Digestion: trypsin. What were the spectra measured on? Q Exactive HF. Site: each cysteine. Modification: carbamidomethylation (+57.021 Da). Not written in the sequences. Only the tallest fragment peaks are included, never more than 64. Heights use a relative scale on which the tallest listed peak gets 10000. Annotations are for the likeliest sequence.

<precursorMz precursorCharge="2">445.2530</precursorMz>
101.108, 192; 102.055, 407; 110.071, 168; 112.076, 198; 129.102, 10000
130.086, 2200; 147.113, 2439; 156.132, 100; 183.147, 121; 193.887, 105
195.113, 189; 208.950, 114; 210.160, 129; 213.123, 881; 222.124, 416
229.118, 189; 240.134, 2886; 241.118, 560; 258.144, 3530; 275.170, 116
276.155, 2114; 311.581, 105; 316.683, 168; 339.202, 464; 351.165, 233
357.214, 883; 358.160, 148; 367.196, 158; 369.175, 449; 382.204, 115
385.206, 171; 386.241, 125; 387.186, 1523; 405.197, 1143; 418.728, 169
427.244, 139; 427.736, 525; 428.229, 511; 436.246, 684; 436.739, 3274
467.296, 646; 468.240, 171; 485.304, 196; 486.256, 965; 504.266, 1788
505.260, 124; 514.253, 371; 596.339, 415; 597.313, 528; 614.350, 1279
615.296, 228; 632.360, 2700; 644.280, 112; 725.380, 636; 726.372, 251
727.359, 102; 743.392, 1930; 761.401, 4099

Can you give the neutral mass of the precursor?
Result 888.491 Da; calc: (m/z − 1.00728) × 2.

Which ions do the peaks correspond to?
mz,ion
147.113,y_1 +K
276.155,y_2 +E
405.197,y_3 +E
504.266,y_4 +V
632.360,y_5 +K
316.683,y_5++
761.401,y_6 +E
258.144,b_2 +KE
386.241,b_3 +K
485.304,b_4 +V
614.350,b_5 +E
743.392,b_6 +E
129.102,y_1-H2O
130.086,y_1-NH3
387.186,y_3-H2O
486.256,y_4-H2O
240.134,b_2-H2O
241.118,b_2-NH3
467.296,b_4-H2O
596.339,b_5-H2O
725.380,b_6-H2O
726.372,b_6-NH3
101.108,a_1
436.246,p-H2O++
436.739,p-NH3++
229.118,VE internal
339.202,EKV-H2O internal
357.214,EKV internal
358.160,VEE internal
102.055,Imm-E

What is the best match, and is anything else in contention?
- KEKVEEK	99%

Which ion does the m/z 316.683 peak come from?
The signal at m/z 316.683 corresponds to y_5++, namely the last 5 residues (KVEEK), charge 2+.

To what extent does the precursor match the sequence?
Since the calculated m/z is 445.2531, the error works out to -0.2 ppm.